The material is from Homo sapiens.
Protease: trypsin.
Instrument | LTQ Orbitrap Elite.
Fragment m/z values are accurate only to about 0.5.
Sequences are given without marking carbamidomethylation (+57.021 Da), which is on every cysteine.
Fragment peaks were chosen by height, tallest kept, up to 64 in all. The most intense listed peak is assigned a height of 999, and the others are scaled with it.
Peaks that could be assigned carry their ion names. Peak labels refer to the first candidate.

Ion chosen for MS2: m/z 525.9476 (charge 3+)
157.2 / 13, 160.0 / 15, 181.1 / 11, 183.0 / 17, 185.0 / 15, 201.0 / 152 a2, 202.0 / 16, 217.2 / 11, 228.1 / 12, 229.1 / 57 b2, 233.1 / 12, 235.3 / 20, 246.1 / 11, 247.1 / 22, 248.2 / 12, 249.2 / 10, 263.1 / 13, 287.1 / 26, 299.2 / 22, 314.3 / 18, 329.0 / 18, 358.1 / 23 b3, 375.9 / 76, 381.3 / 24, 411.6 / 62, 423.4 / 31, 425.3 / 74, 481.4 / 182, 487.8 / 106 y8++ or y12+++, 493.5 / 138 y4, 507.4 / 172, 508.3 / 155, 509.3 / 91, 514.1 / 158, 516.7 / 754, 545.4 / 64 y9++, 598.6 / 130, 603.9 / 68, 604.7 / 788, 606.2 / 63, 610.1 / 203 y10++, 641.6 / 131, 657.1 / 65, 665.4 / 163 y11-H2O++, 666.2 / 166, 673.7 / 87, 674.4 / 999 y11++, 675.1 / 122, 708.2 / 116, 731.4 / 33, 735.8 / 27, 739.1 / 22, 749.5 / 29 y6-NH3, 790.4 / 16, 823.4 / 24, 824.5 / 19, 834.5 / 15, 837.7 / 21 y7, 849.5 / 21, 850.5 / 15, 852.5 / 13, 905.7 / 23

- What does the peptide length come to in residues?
  Peptide length = 13 residues.

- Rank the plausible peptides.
    DLEEDHACIPIK[Label:2H(4)]K[Label:2H(4)] (confidence 99%)

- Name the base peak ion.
  The signal at m/z 674.4 is annotated y11++: the last 11 residues (EEDHACIPIKK), charge 2+.